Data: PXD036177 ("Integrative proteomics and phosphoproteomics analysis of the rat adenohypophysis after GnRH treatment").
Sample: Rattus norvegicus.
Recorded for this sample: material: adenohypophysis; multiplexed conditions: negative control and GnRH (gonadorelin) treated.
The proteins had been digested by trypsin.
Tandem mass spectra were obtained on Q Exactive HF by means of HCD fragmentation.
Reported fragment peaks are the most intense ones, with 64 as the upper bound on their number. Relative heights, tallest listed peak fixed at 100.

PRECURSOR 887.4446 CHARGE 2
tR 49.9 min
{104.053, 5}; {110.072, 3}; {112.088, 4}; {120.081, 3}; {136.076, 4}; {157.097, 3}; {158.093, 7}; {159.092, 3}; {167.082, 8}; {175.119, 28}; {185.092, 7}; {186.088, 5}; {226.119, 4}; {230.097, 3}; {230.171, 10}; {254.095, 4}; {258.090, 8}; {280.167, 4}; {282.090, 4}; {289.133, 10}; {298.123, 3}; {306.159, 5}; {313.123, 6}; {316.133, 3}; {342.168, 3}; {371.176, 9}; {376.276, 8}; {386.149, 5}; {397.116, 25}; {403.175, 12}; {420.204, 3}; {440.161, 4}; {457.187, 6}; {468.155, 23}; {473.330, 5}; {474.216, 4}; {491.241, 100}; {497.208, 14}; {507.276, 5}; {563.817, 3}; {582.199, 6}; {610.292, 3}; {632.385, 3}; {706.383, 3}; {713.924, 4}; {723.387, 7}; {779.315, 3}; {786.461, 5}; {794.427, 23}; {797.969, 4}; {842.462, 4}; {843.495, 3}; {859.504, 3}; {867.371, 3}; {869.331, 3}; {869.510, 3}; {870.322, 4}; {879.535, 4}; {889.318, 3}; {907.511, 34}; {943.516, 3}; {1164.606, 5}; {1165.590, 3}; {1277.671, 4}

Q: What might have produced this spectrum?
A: [TMT6plex]-TTYQALPC[Carbamidomethyl]LPSMY - 0.99

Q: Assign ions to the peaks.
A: imm(M) (104.053), imm(Y) (136.076), cleaved tag (230.171), internal PSM-H2O (298.123), y2 (313.123), internal PSM (316.133), internal LPC[Carbamidomethyl] (371.176), y4 (497.208), y5 (610.292), b4 (723.387), b5 (794.427), y7 (867.371), b6 (907.511), b9 (1277.671)

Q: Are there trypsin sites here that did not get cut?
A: No.